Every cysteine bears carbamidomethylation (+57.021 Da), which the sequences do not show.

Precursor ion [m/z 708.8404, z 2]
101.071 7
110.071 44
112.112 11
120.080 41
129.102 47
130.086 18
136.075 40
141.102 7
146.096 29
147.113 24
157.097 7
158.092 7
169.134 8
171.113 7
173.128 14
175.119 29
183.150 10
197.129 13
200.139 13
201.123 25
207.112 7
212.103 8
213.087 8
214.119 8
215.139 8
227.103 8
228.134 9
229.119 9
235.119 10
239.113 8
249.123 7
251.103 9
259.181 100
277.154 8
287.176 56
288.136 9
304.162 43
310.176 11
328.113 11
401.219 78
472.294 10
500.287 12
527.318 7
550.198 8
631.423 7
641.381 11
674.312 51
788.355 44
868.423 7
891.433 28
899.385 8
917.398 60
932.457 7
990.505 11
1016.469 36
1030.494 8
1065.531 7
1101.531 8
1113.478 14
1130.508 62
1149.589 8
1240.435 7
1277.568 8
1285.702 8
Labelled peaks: 175.119 (y1), 304.162 (y2), 674.312 (y6), 788.355 (y7), 917.398 (y8), 1016.469 (y9), 1130.508 (y10), 1277.568 (y11), 287.176 (b2), 401.219 (b3), 500.287 (b4), 158.092 (y1-NH3), 899.385 (y8-H2O), 1113.478 (y10-NH3), 112.112 (a1), 259.181 (a2), 472.294 (a4), 201.123 (int VE-CO), 212.103 (int NP), 214.119 (int NV), 229.119 (int VE), 120.080 (F immonium)
Leading candidate: [+26.0157]-LFNVENPSADER, probability 85%; else something else, probability 15%
Monoisotopic mass: 1415.6681 Da
Backbone bonds with an ion: 8 of 11
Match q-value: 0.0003
Precursor neutral mass: 1415.666 Da
Residues the ladder does not order: P7-D10

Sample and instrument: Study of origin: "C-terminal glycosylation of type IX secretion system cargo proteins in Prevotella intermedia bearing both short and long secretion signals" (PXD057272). Source species: Prevotella intermedia ATCC 25611 = DSM 20706. The sample: strain: ATCC 25611; medium: brain-heart infusion and tryptic soy broth with hemin, vitamin K and cysteine; time: 24 h growth. enzyme=trypsin. Acquired on Orbitrap Fusion Lumos.